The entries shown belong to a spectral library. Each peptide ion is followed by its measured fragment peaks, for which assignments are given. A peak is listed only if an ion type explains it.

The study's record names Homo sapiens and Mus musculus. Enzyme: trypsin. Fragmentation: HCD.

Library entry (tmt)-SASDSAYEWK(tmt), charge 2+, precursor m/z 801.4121
1226.55 [5%] <b9>
1214.58 [7%] <y8>
1127.55 [6%] <y7>
1040.47 [34%] <b8>
925.49 [6%] <y5>
911.43 [22%] <b7>
883.43 [7%] <a7>
854.46 [13%] <y4>
792.41 [13%] <p-18^2>
748.37 [24%] <b6>
720.37 [9%] <a6>
691.40 [14%] <y3>
677.33 [17%] <b5>
590.30 [49%] <b4>
562.35 [34%] <y2>
475.27 [8%] <b3>
388.24 [14%] <b2>
376.27 [35%] <y1>
360.24 [7%] <a2>
317.20 [19%] <b1>
289.21 [10%] <a1>
230.17 [100%] <cleaved tag>
136.07 [6%] <imm Y>
Confidence in the match: near certain

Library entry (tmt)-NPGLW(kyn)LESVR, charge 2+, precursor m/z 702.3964
1060.57 [22%] <y9>
1043.57 [8%] <b7>
801.44 [13%] <b5>
776.39 [9%] <y6-17>
611.37 [17%] <b4>
498.29 [9%] <b3>
361.22 [23%] <y3>
344.21 [73%] <b1>
316.22 [28%] <a1>
257.16 [7%] <y2-17>
230.17 [100%] <cleaved tag>
175.12 [42%] <y1>
158.09 [8%] <y1-17>
Confidence in the match: very likely

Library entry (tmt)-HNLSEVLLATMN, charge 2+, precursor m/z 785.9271
1206.71 [5%] <b9>
1135.66 [10%] <b8>
1022.58 [43%] <b7>
994.58 [4%] <a7>
909.50 [58%] <b6>
881.50 [8%] <a6>
810.43 [51%] <b5>
792.42 [5%] <b5-18>
782.44 [5%] <a5>
681.39 [8%] <b4>
594.36 [15%] <b3>
568.34 [3%] <b8^2>
511.79 [27%] <b7^2>
481.27 [8%] <b2>
455.25 [100%] <b6^2>
446.25 [5%] <b6-18^2>
367.23 [8%] <b1>
316.15 [3%] <internal SEV>
286.18 [4%] <internal LAT>
268.16 [6%] <internal LAT-18>
264.10 [13%] <y2>
233.09 [8%] <internal TM>
230.17 [13%] <cleaved tag>
227.17 [4%] <internal LL>
205.10 [15%] <internal TM-28>
173.09 [4%] <internal AT>
133.06 [11%] <y1>
Confidence in the match: near certain

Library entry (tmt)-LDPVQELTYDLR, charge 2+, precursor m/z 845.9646
1403.72 [17%] <b10>
1348.67 [8%] <y11>
1233.64 [69%] <y10>
1216.62 [2%] <y10-17>
1125.63 [4%] <b8>
1107.62 [2%] <b8-18>
1037.52 [4%] <y8>
1024.58 [6%] <b7>
911.50 [14%] <b6>
909.47 [4%] <y7>
883.51 [2%] <a6>
836.96 [2%] <p-18^2>
782.46 [9%] <b5>
780.42 [7%] <y6>
667.34 [2%] <y5>
654.40 [12%] <b4>
626.41 [4%] <a4>
555.33 [4%] <b3>
458.28 [86%] <b2>
454.23 [5%] <internal PVQE>
386.20 [2%] <y3-17>
380.14 [3%] <internal TYD>
343.25 [15%] <b1>
325.19 [4%] <internal PVQ>
315.26 [13%] <a1>
288.20 [100%] <y2>
271.18 [7%] <y2-17>
258.11 [4%] <internal QE>
230.17 [30%] <cleaved tag>
175.12 [18%] <y1>
158.09 [3%] <y1-17>
136.08 [3%] <imm Y>
Confidence in the match: near certain

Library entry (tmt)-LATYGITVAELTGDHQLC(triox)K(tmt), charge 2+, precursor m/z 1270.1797
1248.70 [5%] <b10>
1119.65 [4%] <b9>
1048.62 [4%] <b8>
1030.60 [4%] <b8-18>
949.55 [9%] <b7>
931.54 [3%] <b7-18>
848.50 [8%] <b6>
820.51 [3%] <a6>
735.42 [13%] <b5>
678.40 [6%] <b4>
660.39 [2%] <b4-18>
650.40 [3%] <a4>
640.35 [3%] <y3>
527.27 [11%] <y2>
515.34 [11%] <b3>
509.26 [4%] <y2-18>
487.34 [2%] <a3>
414.29 [9%] <b2>
386.30 [2%] <a2>
376.27 [100%] <y1>
359.25 [2%] <y1-17>
343.25 [12%] <b1>
315.26 [6%] <a1>
230.17 [29%] <cleaved tag>
Confidence in the match: very likely

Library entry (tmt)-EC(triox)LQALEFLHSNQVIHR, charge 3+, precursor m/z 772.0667
1250.67 [19%] <y10>
1103.60 [24%] <y9>
990.52 [86%] <y8>
853.46 [100%] <y7>
838.44 [27%] <y14-17^2+i>
837.94 [17%] <y14-17^2>
822.39 [24%] <b5>
766.43 [33%] <y6>
623.29 [48%] <b3>
595.29 [24%] <a3>
510.21 [76%] <b2>
495.76 [41%] <y8^2>
425.26 [18%] <y3>
359.21 [55%] <b1>
331.22 [18%] <a1>
313.18 [25%] <internal LQA>
312.18 [28%] <y2>
243.13 [20%] <internal LE>
230.17 [34%] <cleaved tag>
175.12 [51%] <y1>
120.08 [19%] <imm F>
110.07 [40%] <imm H>
Confidence in the match: very likely